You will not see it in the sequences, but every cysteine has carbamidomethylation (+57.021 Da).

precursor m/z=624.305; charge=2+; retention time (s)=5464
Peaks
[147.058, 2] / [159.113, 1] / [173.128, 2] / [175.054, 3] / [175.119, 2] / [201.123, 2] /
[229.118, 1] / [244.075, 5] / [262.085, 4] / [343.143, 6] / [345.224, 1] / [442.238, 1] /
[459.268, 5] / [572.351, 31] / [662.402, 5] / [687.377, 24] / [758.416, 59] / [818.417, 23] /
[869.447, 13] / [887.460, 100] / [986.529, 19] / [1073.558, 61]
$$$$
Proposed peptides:
1. (+43.01)-MSVEADINGLR - 90%
Formula: C50H86N16O19S
Backbone bonds with an ion: 9 of 10
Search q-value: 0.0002
Measured neutral mass: 1246.595 Da
Residues the ladder does not order: G9-L10
Fragment annotation: 147.058 -> a1, 175.054 -> b1, 175.119 -> y1, 201.123 -> int. VE-CO, 229.118 -> int. VE, 244.075 -> b2-H2O, 262.085 -> b2, 343.143 -> b3-H2O, 345.224 -> y3, 442.238 -> y4-NH3, 459.268 -> y4, 572.351 -> y5, 687.377 -> y6, 758.416 -> y7, 869.447 -> y8-H2O, 887.460 -> y8, 986.529 -> y9, 1073.558 -> y10

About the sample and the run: The sample is from Homo sapiens. Experimental condition: clinical group: ovarian cancer metastasis; extract: ECM enrichment, urea solubilization, trypsin digest. The protease used was trypsin. The instrument in this experiment was Q Exactive.